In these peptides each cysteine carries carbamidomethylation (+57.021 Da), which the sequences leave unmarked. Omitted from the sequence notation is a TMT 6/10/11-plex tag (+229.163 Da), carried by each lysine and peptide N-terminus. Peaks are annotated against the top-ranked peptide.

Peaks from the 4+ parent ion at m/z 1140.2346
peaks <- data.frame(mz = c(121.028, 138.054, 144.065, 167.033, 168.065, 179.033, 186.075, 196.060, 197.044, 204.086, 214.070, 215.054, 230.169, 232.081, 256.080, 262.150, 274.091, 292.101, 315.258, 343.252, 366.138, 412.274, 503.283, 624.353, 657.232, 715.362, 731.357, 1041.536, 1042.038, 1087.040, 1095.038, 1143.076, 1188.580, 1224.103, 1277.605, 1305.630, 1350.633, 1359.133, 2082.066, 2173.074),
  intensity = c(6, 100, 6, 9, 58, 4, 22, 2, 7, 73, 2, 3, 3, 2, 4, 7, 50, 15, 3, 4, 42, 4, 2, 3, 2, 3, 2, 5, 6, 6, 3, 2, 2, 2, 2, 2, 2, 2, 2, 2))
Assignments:
* 262.150 = y2
* 343.252 = b1
* 503.283 = b2
* 715.362 = b4
* 315.258 = a1
* 138.054 = HexNAc fragment
* 144.065 = HexNAc fragment
* 168.065 = HexNAc-2H2O
* 186.075 = HexNAc-H2O
* 204.086 = HexNAc
* 366.138 = HexHexNAc
* 1087.040 = Y1++
* 1188.580 = Y2++
* 1350.633 = Y4++
* 2173.074 = Y1
* 230.169 = cleaved tag
Proposed peptide: LCPDCPLLAPLNDSR, glycosylated (about 2588 Da of glycan, composition uncertain)
Match confidence: 0.90
Precursor neutral mass: 4556.909 Da

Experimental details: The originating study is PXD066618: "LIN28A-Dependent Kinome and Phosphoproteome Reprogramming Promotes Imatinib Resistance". Derived from Homo sapiens. Sample conditions: material: cells; medium: IMDM with GlutaMAX and 10% fetal bovine serum; extract: pSer/pThr phosphopeptides (Ti4+-IMAC). Enzymatic digestion was performed using trypsin. Instrument used: Q Exactive Plus. Fragmentation used: HCD.